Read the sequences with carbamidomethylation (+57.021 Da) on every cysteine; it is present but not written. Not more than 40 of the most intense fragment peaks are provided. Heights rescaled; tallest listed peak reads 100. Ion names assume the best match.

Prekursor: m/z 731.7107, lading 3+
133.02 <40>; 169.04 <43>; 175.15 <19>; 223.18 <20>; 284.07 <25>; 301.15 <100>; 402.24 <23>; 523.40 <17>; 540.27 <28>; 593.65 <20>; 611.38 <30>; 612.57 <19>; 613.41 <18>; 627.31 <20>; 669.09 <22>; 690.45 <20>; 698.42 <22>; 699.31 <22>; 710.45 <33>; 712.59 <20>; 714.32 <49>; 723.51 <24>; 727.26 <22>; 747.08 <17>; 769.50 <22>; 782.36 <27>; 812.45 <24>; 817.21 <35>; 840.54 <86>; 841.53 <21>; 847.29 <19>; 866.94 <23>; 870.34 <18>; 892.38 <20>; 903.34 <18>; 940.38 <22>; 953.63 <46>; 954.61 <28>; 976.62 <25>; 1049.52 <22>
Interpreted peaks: y1 +N (133.02), y3 +PA (301.15), y4 +T (402.24), b6 (627.31), b7 +A (698.42), b8 +A (769.50), b9 +A (840.54), b10 +L (953.63), b16^2+ (747.08), b17^2+ +A (782.36), y3-NH3 (284.07), y8-NH3 (812.45), y10-NH3 (940.38), b9 M+1 (841.53), b10 M+1 (954.61)
Best hit: LKAEANAAALPADGAQAVETPAN
Confidence: 90%
Next best: none
Modifications: none
Chemical formula: C93H153N27O34
Theoretical neutral mass: 2192.1073 Da
Error: +1.3 ppm
Backbone bonds with an ion: 10 of 22
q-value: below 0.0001
Source protein: Uncharacterized protein (TGME49_306190, A0A125YVN5)
Order not fixed by the main ion series: L1-N6, P11-Q16, V18-E19, P21-A22

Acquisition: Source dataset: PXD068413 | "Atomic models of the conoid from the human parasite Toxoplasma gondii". Sample source (organism): Toxoplasma gondii. Protein digestion was performed with trypsin. Acquisition instrument: Orbitrap Eclipse. MS2 resolution: low (0.5 m/z tolerance).